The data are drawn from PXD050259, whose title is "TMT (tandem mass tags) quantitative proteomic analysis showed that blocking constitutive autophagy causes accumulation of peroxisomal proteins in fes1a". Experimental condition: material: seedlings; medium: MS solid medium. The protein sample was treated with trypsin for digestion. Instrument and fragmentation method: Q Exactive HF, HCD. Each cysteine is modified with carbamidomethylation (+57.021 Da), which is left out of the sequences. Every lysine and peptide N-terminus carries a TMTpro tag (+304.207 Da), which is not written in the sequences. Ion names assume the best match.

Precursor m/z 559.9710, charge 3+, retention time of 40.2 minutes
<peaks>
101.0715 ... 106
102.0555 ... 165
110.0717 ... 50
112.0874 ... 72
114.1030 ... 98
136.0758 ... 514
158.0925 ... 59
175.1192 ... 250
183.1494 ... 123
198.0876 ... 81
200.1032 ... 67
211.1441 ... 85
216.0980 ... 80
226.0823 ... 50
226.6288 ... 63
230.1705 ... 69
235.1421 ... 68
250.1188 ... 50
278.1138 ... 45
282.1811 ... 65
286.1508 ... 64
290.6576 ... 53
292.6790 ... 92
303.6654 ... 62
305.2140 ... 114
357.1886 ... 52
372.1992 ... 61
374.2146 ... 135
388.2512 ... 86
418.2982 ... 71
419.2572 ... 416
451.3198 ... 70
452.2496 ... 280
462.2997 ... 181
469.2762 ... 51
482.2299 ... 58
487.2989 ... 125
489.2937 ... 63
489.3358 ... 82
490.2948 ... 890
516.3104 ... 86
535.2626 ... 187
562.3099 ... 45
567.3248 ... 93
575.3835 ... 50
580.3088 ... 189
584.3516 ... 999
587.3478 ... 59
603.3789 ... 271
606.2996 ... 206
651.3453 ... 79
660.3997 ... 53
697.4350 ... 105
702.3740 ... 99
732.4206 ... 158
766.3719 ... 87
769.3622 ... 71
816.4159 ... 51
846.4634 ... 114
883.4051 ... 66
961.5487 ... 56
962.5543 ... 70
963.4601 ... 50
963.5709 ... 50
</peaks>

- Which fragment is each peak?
  y1 175.1192, y3 374.2146, y4 487.2989, y5 584.3516, y5 2+ 292.6790, y6 697.4350, b1 452.2496, b2 580.3088, b3 651.3453, b4 766.3719, y1-NH3 158.0925, y2-NH3 286.1508, y3-NH3 357.1886, y5-NH3 567.3248, b2-CH4SO 516.3104, b3-CH4SO 587.3478, b4-CH4SO 702.3740, b5-CH4SO 816.4159, b6-H2O 963.4601, internal PLA 282.1811, Q immonium 101.0715, R-NH3 immonium 112.0874, intact tag 305.2140

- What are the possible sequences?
  M(+15.99)QADNTLPLAQR (0.99)

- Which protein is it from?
  Mitochondrial dicarboxylate/tricarboxylate transporter DTC (DTC, Q9C5M0), residues 133 to 144 (not unique: other genes encoding it, 1).

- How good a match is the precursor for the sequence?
  Calc. m/z 559.9686, error +4.2 ppm.